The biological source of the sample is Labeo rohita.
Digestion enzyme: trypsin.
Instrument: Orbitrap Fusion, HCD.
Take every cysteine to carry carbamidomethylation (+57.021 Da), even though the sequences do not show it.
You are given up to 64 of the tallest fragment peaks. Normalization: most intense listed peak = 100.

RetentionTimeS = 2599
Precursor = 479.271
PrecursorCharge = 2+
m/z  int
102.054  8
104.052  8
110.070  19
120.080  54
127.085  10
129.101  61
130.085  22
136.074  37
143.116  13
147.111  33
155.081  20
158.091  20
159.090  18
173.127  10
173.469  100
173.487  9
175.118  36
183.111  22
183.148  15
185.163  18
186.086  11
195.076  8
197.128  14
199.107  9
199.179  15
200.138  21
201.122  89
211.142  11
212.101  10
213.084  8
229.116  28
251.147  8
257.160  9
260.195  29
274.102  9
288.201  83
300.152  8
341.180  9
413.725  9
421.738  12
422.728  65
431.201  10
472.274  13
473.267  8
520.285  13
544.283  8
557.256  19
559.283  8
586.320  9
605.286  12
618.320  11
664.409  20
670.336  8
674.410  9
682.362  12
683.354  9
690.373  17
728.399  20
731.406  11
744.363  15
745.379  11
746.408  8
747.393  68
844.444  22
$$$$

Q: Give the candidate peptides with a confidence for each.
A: LPGSTVDIR
Match confidence: confident

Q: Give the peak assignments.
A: 158.09 [y1-NH3]; 175.12 [y1]; 183.15 [a2]; 211.14 [b2]; 288.20 [y2]; 413.73 [y8-H2O²⁺]; 422.73 [y8²⁺]; 557.26 [int(PGSTVD)]; 586.32 [y5-NH3]; 670.34 [b7]; 690.37 [y6]; 747.39 [y7]; 844.44 [y8]

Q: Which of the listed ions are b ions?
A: b2 and b7.

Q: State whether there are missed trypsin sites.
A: None.

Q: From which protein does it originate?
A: Golgin subfamily A member 4-like isoform X4 (ROHU_011086, A0A498LMS0), residues 2979 to 2987.

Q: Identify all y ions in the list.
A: y1, y2, y6, y7 and y8.